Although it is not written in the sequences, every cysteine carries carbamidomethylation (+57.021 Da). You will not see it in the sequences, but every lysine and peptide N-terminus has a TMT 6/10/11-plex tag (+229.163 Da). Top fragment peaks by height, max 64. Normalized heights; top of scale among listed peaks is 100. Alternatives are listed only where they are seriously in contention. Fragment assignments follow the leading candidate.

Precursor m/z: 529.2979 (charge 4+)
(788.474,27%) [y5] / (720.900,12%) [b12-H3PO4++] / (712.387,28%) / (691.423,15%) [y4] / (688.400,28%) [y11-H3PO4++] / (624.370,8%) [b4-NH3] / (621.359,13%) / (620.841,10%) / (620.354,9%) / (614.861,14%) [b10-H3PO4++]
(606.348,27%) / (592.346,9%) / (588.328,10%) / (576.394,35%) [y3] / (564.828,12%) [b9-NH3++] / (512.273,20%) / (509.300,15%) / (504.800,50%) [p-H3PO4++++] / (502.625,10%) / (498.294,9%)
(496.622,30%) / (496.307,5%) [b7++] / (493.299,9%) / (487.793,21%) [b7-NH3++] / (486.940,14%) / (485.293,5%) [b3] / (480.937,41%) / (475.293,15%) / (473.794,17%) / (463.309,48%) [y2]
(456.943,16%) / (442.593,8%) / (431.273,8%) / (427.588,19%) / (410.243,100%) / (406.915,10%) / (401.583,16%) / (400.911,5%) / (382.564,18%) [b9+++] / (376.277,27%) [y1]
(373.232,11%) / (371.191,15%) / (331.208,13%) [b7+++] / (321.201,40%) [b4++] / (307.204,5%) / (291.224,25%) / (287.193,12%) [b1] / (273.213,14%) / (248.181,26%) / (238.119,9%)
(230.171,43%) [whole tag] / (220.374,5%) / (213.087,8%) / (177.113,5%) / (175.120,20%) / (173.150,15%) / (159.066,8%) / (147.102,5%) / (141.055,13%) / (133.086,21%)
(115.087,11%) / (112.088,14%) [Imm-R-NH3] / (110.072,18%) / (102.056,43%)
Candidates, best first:
1. GPTRPPRPGT[+79.9663]PDLSK	0.99
Precursor mass error: +8.2 ppm | Explained intensity: 38% | Backbone bonds with an ion: 10 of 14 | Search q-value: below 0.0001 | From protein: WD repeat-containing protein 7 (Wdr7, Q920I9) | Residues: 917-931 | Stretches of unproven order: P2-T3, P5-R7, P8-G9

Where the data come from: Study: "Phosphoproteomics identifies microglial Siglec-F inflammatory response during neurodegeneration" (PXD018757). Sample source (organism): Mus musculus. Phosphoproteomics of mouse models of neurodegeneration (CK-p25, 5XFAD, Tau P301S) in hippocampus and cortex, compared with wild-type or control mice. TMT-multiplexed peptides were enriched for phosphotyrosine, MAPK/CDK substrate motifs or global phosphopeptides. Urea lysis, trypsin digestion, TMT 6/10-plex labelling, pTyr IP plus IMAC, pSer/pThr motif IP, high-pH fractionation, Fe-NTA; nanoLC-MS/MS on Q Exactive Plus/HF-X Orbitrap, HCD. Conditions of this sample: method: TMT labelled, phosphopeptide enrichment, LC-MS/MS. The digestion used trypsin. These are HCD spectra.